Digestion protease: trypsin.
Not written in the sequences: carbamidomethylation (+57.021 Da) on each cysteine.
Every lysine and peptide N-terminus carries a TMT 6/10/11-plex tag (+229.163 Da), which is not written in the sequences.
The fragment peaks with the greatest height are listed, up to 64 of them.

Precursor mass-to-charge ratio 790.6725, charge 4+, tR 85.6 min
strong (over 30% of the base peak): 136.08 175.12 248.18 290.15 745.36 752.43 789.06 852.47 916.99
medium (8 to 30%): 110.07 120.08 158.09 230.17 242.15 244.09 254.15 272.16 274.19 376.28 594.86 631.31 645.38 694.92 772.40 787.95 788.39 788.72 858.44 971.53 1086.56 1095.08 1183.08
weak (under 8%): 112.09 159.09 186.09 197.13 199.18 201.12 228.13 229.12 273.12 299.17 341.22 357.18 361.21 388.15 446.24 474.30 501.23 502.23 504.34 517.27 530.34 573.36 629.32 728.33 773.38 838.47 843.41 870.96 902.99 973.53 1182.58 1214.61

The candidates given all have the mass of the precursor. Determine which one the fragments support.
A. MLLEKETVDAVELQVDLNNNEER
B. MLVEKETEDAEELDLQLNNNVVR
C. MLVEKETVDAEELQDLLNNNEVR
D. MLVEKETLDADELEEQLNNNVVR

Candidate C. Matched b and y ions per candidate: 5 for A, 8 for B, 22 for C and 12 for D.

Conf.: confident, 99%
Fragment assignments: y1 175.12 | y2 274.19 | y4 517.27 | y5 631.31 | y6 745.36 | y7 858.44 | y8 971.53 | y9 1086.56 | y10 1214.61 | b1 361.21 | b2 474.30 | b3 573.36 | b5(2+) 530.34 | b6(2+) 594.86 | b7(2+) 645.38 | b8(2+) 694.92 | b9(2+) 752.43 | b10(2+) 787.95 | b11(2+) 852.47 | b12(2+) 916.99 | b13(2+) 973.53 | b15(2+) 1095.08 | y1-NH3 158.09 | y6-NH3 728.33 | TV internal 201.12 | LN internal 228.13 | VE internal 229.12 | LQ internal 242.15 | QD internal 244.09 | LLN internal 341.22 | LQD internal 357.18 | imm(R-NH3) 112.09 | intact tag 230.17